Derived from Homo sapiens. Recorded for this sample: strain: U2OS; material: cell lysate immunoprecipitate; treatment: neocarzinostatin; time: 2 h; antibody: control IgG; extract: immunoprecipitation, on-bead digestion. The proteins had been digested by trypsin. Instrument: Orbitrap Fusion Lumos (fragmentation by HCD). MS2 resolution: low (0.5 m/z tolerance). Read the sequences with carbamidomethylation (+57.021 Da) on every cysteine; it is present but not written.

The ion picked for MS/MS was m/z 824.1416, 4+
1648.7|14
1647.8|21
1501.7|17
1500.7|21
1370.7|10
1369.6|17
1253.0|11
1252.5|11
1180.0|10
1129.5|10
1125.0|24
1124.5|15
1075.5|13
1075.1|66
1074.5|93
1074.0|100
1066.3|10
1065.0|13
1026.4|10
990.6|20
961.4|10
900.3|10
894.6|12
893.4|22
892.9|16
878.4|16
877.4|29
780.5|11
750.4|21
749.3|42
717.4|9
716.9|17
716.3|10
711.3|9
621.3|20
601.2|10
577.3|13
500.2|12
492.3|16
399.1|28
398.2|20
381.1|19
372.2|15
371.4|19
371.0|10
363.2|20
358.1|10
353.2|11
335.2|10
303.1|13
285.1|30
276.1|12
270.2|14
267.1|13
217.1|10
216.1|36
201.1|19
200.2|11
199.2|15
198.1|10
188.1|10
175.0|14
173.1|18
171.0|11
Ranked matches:
1. QSSLLSSSGAQTPGAHHFMSEYLKQEESTR (99%)
Mods: none
Molecular formula: C139H217N41O50S
Theoretical neutral mass: 3292.5419 Da
Mass error: -1.4 ppm
Cleavages seen: 19 of 29
Source protein: Mediator of RNA polymerase II transcription subunit 26 (MED26, O95402)
Organism: Homo sapiens
Neutral mass: 3292.537 Da
Matched peaks: 1074.0: y18 2+; 749.3: y6; 216.1: b2; 285.1: b3-H2O; 877.4: y7; 399.1: b4-NH3; 1125.0: y19 2+; 1500.7: y12; 1647.8: y13; 750.4: y6 isotope; 621.3: y5; 398.2: b4-H2O; 363.2: y3; 990.6: y8; 1501.7: y12 isotope; 1369.6: y11; 892.9: y14 2+; 878.4: y7 isotope; 492.3: y4; 1648.7: y13 isotope; 175.0: y1; 577.3: y9 2+; 1065.0: y18-H2O 2+; 303.1: b3; 276.1: y2; 1252.5: y22 2+; 1370.7: y11 isotope; 198.1: b2-H2O; 961.4: y15 2+; 188.1: a2; 900.3: b10-H2O; 1129.5: b12-H2O